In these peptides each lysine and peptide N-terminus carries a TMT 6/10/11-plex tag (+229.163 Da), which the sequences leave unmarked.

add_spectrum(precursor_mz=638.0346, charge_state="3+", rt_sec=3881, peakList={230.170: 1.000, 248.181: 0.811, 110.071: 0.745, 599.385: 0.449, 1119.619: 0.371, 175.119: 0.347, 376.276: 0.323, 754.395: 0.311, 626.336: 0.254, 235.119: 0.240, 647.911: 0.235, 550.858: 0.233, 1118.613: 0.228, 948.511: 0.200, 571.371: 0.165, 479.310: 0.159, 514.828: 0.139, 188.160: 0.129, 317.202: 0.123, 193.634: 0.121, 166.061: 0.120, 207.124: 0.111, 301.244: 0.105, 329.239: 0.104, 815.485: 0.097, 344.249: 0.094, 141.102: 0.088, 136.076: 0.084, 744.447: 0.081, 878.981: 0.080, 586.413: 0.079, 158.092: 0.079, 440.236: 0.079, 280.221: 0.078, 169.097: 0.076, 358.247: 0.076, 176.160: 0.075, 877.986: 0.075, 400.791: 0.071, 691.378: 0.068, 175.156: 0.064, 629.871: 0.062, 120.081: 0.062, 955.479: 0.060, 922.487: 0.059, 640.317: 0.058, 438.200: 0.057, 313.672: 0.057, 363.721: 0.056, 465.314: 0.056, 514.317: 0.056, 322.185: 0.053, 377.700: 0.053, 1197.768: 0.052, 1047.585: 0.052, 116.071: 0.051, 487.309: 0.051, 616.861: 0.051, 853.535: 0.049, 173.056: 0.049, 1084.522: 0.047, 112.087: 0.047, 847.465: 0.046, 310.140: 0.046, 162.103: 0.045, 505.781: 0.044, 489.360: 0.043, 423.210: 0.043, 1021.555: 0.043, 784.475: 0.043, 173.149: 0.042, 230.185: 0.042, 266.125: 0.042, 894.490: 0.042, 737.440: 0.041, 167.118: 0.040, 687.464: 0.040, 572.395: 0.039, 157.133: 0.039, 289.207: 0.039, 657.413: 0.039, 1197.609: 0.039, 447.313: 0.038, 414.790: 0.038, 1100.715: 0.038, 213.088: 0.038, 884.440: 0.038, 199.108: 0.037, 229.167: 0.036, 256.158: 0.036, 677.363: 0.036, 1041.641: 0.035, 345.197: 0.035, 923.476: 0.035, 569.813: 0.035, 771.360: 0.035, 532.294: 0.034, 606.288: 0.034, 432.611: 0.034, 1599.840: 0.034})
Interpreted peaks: 110.07 = imm. H, 112.09 = imm. R-NH3, 158.09 = y1-NH3, 175.12 = y1, 230.17 = cleaved tag, 358.25 = b2^2+, 414.79 = b3^2+, 423.21 = y3-NH3, 440.24 = y3, 479.31 = b4^2+, 514.83 = b5^2+, 571.37 = b6^2+, 640.32 = y5, 771.36 = y6, 884.44 = y7, 955.48 = y8, 1084.52 = y9, 1197.61 = y10
Peptide: KQLEALMAEHQR (secure)
Modifications: only the fixed ones
Molecular formula: C77[13C]8H144N22[15N]2O23S
Matched intensity: 29%
Bonds covered: 8 of 11
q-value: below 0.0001
Taxon: Homo sapiens
Measured neutral mass: 1911.082 Da
Order not fixed by the main ion series: K1-Q2, A8-E9, H10-Q11

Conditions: This one is from Homo sapiens. Sample details: strain: HUDEP2; material: cells; mixed conditions: wild type and HBB knockout. The sample was digested using trypsin. Peptides were fragmented with HCD and the spectra were recorded on LTQ Orbitrap.